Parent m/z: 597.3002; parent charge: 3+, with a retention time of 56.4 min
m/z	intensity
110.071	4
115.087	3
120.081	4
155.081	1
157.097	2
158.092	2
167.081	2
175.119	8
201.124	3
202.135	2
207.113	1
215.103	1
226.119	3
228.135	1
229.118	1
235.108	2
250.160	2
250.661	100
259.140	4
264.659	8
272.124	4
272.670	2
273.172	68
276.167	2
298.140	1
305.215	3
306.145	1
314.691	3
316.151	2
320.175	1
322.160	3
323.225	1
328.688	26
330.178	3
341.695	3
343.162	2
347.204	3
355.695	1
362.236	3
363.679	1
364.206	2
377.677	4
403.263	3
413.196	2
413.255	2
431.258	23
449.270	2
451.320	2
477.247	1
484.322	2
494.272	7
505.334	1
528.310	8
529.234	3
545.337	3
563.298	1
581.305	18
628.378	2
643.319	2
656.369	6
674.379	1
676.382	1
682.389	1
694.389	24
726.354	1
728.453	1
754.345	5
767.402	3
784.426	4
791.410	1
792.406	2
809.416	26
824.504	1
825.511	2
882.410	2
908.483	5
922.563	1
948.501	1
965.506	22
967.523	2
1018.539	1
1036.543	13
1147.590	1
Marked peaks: 175.119 (y1), 276.167 (y2), 347.204 (y3), 494.272 (y4), 581.305 (y5), 694.389 (y6), 809.416 (y7), 908.483 (y8), 965.506 (y9), 1036.543 (y10), 362.236 (b1), 529.234 (b2), 754.345 (b4), 882.410 (b6), 158.092 (y1-17), 259.140 (y2-17), 330.178 (y3-17), 477.247 (y4-17), 563.298 (y5-18), 676.382 (y6-18), 791.410 (y7-18), 1018.539 (y10-18), 431.258 (b2-98), 528.310 (b3-98), 656.369 (b4-98), 784.426 (b6-98), 726.354 (a4), 228.135 (AGV internal), 272.124 (GVD internal), 298.140 (DLS-18 internal), 306.145 (SFA internal), 316.151 (DLS internal), 343.162 (AGVD internal), 120.081 (immonium F), 305.215 (whole tag)
Proposed sequence: [TMTpro]-GS[Phospho]PQAGVDLSFATR (0.99)
Mods: a TMTpro tag on the N-terminus and phosphorylation on S2
Cleavages seen: 12 of 13
Protein: Beta-1-syntrophin (SNTB1, Q13884)
Organism: Homo sapiens

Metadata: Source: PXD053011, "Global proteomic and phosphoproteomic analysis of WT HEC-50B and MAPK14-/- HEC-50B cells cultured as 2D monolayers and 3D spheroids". The sample material stems from Homo sapiens. Sample details: strain: HEC-50B; material: cells; time: 12 days culture; extract: phosphopeptides (Fe-NTA enrichment); mixed conditions: wild type and MAPK14 knockout, 2D monolayer and 3D spheroid; fraction: 3. Proteolysis: trypsin. The instrument in this experiment was Orbitrap Exploris 480; ions were fragmented by HCD.